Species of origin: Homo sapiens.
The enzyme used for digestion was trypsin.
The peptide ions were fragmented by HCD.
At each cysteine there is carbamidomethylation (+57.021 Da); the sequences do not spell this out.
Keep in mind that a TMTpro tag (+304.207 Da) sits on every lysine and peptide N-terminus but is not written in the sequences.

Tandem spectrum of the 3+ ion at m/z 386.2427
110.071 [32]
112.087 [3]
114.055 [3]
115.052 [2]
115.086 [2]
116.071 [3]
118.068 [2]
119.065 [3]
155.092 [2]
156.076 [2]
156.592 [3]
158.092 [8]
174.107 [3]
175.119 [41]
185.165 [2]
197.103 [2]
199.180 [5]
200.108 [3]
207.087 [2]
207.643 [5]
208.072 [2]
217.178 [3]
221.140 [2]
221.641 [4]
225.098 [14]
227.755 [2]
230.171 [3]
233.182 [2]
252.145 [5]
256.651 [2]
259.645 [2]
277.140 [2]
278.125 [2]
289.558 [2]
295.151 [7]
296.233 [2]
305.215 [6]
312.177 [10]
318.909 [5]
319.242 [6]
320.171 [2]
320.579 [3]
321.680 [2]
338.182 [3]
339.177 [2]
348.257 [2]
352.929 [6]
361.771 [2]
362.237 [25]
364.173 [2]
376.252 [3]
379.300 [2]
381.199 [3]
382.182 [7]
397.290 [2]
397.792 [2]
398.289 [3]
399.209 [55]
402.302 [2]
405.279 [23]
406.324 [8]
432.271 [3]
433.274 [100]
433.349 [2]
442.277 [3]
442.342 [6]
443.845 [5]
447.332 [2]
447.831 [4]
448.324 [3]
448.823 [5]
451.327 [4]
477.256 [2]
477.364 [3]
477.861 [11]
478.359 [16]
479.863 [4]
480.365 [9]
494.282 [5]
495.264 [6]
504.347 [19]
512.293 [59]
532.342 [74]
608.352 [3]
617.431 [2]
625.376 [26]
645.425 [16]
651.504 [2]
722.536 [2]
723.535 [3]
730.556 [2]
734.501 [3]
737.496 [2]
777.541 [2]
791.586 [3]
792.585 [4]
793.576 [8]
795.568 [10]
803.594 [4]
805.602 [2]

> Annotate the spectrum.
110.07: Imm-H | 112.09: Imm-R-NH3 | 156.59: y2^2 | 158.09: y1-NH3 | 175.12: y1 | 197.10: int SH-CO | 200.11: y3^2 | 207.09: int SH-H2O | 225.10: int SH | 256.65: y4^2 | 295.15: y2-NH3 | 305.22: cleaved tag | 312.18: y2 | 320.17: int LSH-H2O | 338.18: int LSH | 362.24: b1 | 381.20: y3-H2O | 382.18: y3-NH3 | 399.21: y3 | 405.28: a2 | 433.27: b2 | 494.28: y4-H2O | 495.26: y4-NH3 | 504.35: a3 | 512.29: y4 | 532.34: b3 | 608.35: y5-NH3 | 617.43: a4 | 625.38: y5 | 645.43: b4

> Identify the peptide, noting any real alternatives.
GAVLLSHR
Reliability: 99%

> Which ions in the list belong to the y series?
y1, y2, y3, y4 and y5.

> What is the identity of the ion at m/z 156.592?
m/z 156.592 is y2^2: the last 2 residues (HR), charge 2+.